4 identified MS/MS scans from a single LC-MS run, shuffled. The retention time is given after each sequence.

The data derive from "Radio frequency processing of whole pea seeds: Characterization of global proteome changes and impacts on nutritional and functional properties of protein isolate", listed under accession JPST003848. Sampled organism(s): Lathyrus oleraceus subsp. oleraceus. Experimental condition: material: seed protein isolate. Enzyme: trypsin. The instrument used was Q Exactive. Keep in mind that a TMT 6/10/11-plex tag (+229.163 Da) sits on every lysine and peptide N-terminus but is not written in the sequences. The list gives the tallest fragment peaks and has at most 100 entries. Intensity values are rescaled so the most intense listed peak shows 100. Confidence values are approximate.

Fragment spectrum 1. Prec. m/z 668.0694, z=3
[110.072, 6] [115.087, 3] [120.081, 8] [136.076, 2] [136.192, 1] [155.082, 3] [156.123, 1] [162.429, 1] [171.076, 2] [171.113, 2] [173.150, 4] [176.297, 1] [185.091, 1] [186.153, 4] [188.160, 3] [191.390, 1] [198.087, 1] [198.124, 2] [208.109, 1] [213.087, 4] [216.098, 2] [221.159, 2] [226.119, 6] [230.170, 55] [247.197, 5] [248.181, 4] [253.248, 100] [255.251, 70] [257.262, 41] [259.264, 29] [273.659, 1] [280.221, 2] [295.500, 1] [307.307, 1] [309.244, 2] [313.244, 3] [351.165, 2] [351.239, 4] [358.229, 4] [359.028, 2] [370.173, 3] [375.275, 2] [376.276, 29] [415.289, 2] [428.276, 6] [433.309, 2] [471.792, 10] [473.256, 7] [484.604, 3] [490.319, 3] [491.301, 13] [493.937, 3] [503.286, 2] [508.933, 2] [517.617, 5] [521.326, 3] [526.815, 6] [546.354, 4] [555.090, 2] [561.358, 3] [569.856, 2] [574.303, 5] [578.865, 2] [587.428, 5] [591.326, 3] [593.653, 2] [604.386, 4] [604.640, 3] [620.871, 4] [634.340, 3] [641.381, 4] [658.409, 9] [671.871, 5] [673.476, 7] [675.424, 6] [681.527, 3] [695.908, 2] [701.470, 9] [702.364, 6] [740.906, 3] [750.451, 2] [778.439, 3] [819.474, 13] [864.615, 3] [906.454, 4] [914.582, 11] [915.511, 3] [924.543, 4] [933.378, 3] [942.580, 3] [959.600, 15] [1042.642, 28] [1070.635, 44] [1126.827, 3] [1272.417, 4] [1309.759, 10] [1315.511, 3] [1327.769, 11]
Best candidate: KNPGSQIGSAIDK 99%
Assignments:
198.09: internal-GSA-H2O
216.10: internal-GSA
230.17: cleaved tag
351.24: b2²⁺
370.17: internal-PGSQ
376.28: y1
428.28: b4²⁺
471.79: b5²⁺
491.30: y2
526.82: b6-H2O²⁺
587.43: b1
604.39: y3
620.87: b8²⁺
673.48: a2
675.42: y4
701.47: b2
819.47: y6
914.58: a5
942.58: b5
1042.64: a6
1070.64: b6
1309.76: b9-H2O
1327.77: b9
Eluted at 41.1 min

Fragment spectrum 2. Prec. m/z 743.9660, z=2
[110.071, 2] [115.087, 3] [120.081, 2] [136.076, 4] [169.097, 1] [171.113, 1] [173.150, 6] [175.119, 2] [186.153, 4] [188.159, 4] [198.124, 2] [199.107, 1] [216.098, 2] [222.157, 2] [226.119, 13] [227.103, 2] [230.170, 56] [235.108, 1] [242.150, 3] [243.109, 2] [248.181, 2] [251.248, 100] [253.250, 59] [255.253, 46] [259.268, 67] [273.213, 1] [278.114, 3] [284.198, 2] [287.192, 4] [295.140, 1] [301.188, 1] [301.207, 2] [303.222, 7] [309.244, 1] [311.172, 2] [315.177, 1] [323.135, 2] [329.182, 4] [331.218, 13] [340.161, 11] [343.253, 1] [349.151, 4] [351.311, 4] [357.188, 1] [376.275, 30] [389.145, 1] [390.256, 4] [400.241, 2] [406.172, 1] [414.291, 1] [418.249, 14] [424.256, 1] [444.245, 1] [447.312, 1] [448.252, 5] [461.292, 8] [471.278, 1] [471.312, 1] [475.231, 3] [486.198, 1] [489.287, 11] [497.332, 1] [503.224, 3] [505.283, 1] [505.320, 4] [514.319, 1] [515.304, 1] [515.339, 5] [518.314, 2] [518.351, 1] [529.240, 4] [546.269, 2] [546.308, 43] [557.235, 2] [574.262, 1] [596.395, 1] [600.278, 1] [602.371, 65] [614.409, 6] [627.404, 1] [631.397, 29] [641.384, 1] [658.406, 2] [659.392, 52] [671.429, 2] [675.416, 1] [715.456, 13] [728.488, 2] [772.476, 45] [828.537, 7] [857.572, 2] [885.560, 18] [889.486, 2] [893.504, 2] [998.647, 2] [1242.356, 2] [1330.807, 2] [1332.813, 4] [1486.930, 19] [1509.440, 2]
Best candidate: TSAGILLPEK 99%
Assignments:
216.10: internal-SAG
230.17: cleaved tag
242.15: internal-AGI
284.20: internal-GIL
303.22: a1
329.18: internal-SAGI
331.22: b1
376.28: y1
390.26: a2
400.24: b2-H2O
418.25: b2
461.29: a3
471.28: b3-H2O
471.31: y6²⁺
489.29: b3
505.32: y2
518.31: a4
546.31: b4
602.37: y3
631.40: a5
641.38: b5-H2O
659.39: b5
715.46: y4
772.48: b6
828.54: y5
885.56: b7
998.65: y7
1486.93: prec
Eluted at 55.2 min

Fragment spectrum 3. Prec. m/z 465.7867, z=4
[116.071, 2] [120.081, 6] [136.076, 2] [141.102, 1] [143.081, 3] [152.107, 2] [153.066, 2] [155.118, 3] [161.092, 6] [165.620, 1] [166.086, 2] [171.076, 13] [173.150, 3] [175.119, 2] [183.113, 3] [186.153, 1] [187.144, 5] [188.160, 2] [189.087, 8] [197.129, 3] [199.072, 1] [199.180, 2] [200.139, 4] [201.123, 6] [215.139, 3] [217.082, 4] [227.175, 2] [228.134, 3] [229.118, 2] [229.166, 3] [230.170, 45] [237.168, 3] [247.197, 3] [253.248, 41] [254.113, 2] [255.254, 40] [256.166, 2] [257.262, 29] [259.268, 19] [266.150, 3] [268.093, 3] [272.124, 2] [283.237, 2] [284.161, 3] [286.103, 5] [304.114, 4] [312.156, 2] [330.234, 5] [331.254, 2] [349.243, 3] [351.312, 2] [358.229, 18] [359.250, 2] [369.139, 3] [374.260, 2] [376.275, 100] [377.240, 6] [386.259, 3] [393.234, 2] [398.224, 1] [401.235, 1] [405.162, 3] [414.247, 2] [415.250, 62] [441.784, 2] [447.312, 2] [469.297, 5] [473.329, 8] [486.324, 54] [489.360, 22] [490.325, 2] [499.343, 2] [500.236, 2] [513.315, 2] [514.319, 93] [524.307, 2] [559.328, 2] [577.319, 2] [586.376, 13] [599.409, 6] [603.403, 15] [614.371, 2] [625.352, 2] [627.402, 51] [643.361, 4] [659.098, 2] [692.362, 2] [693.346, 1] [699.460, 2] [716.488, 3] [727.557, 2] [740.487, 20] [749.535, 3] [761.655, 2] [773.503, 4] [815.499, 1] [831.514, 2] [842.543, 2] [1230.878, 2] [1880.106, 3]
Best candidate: QGVILTSTDLNIK 99%
Assignments:
161.09: internal-TS-CO
171.08: internal-TS-H2O
187.14: internal-LT-CO
189.09: internal-TS
197.13: internal-LT-H2O
199.07: internal-TD-H2O
199.18: internal-IL-CO
200.14: internal-LN-CO
201.12: internal-DL-CO
215.14: internal-LT
217.08: internal-TD
227.18: internal-IL
228.13: internal-LN
229.12: internal-DL
230.17: cleaved tag
286.10: internal-STD-H2O
304.11: internal-STD
330.23: a1
358.23: b1
359.25: y1-NH3
376.28: y1
398.22: b2-NH3
405.16: internal-TSTD
415.25: b2
486.32: a3
489.36: y2
514.32: b3
586.38: y3-NH3
599.41: a4
603.40: y3
627.40: b4
699.46: y4-NH3
716.49: y4
740.49: b5
831.51: y5
Eluted at 63.0 min

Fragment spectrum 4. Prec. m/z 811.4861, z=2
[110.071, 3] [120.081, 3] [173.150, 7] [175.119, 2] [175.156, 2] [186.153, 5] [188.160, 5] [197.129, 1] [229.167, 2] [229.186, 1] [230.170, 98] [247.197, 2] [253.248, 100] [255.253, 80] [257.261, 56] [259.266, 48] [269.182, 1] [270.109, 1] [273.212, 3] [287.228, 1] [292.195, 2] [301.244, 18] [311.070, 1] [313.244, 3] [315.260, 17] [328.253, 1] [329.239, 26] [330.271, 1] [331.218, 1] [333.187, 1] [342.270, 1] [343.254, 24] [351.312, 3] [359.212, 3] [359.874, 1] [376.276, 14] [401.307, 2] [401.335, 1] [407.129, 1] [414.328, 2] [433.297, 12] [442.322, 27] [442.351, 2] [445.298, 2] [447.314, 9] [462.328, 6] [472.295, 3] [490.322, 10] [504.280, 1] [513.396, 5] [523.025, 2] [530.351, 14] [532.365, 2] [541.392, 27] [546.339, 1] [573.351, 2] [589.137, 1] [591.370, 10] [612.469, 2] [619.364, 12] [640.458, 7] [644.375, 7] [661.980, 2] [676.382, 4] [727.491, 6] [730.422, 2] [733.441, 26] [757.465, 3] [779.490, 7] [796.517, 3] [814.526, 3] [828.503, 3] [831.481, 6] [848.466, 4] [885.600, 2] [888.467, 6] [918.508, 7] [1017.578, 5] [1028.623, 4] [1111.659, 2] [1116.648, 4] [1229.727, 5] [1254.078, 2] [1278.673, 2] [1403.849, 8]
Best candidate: VLVVSSVDM[Oxidation]AK 99%
Assignments:
230.17: cleaved tag
301.24: a1
329.24: b1
376.28: y1
414.33: a2
442.32: b2
447.31: y2
513.40: a3
530.35: y3-CH4SO
541.39: b3
612.47: a4
640.46: b4
727.49: b5
796.52: b6-H2O
814.53: b6
831.48: y6-CH4SO
918.51: y7-CH4SO
1017.58: y8-CH4SO
1028.62: b8
1111.66: b9-CH4SO
1116.65: y9-CH4SO
1229.73: y10-CH4SO
Eluted at 55.0 min